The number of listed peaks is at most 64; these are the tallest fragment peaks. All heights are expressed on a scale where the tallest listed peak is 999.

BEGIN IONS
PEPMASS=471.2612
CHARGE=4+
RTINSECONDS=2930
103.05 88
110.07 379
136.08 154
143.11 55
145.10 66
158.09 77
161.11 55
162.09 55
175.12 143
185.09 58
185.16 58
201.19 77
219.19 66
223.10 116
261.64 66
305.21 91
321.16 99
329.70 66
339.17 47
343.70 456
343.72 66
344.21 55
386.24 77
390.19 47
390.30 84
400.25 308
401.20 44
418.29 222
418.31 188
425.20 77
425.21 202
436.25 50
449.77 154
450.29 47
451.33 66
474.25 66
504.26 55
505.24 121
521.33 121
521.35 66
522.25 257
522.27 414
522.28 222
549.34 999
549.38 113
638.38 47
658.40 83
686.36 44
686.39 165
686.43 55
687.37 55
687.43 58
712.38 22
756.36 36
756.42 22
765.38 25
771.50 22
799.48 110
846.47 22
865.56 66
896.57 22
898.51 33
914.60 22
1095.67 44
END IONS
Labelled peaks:
y1	175.12
y3	425.21
y4	522.27
y4(2+)	261.64
y6	756.36
b1	418.29
b2	549.34
b3	686.39
b3(2+)	343.70
b4	799.48
b4(2+)	400.25
b5(2+)	449.77
y1-17	158.09
y2-17	321.16
y4-18	504.26
y4-17	505.24
a1	390.30
a3	658.40
int PS	185.09
imm. H	110.07
imm. Y	136.08
whole tag	305.21
Rank 1: [iTRAQ8plex]-LMHLVVESFPSYR, probability 99%
Mods: an iTRAQ 8-plex tag on the N-terminus | Theoretical neutral mass: 1881.0125 Da | Mass error: +1.7 ppm | Intensity explained: 61% | From protein: Queuosine 5'-phosphate N-glycosylase/hydrolase (C9orf64, A0ABI7WK26) | Organism: Felis catus | Precursor neutral mass: 1881.016 Da | Residues the ladder does not order: V6-E7, S8-F9, S11-Y12

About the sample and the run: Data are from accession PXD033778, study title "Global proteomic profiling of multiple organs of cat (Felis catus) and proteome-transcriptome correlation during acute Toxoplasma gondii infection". The sample was sourced from Felis catus. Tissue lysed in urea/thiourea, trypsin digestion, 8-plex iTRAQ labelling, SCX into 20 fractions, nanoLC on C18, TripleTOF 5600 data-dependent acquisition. Recorded for this sample: time: 7 days post-infection. Digestion enzyme: trypsin. Spectrometer: TripleTOF 5600.